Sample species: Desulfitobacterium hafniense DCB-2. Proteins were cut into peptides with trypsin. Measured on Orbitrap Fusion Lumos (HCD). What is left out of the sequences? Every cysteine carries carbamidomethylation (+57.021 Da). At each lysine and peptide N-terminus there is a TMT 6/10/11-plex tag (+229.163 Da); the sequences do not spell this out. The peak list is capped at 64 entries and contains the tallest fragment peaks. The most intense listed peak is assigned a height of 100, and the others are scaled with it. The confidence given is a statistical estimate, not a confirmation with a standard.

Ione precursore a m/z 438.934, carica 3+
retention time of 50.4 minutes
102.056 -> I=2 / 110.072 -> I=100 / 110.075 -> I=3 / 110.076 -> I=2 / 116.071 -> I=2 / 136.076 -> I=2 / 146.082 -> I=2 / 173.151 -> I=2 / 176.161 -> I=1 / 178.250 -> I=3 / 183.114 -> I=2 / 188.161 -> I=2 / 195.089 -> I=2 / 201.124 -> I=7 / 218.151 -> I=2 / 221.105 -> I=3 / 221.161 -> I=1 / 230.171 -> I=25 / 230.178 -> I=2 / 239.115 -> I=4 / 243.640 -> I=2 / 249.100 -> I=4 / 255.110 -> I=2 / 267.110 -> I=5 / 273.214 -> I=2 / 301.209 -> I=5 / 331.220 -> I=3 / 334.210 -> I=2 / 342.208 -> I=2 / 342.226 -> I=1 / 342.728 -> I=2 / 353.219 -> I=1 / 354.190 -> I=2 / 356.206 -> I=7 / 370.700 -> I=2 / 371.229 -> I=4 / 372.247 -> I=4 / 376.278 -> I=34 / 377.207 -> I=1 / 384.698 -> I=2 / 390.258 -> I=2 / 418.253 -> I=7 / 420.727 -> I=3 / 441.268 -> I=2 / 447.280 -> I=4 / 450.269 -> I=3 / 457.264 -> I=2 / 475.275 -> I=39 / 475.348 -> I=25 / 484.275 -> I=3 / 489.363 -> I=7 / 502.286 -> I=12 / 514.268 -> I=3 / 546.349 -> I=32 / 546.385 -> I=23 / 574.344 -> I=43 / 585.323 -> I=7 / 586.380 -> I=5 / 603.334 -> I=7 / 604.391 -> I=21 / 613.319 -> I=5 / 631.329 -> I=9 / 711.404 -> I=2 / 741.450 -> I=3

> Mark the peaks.
mz,ion
376.278,y1 +K
475.348,y2 +V
604.391,y3 +E
741.450,y4 +H
371.229,y4++
331.220,b1 +T
418.253,b2 +S
475.275,b3 +G
574.344,b4 +V
711.404,b5 +H
356.206,b5++
420.727,b6++ +E
586.380,y3-H2O
484.275,y7-NH3++
457.264,b3-H2O
390.258,a2
447.280,a3
546.349,a4
239.115,int(HE-CO)
249.100,int(HE-H2O)
267.110,int(HE)
102.056,imm(E)
110.072,imm(H)
230.171,tag ion

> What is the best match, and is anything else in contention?
TSGVHEVK - 99%

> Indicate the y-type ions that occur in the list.
y1, y2, y3 and y4.

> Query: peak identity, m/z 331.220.
What appears at m/z 331.220 is b1, namely the first residue (T), charge 1+.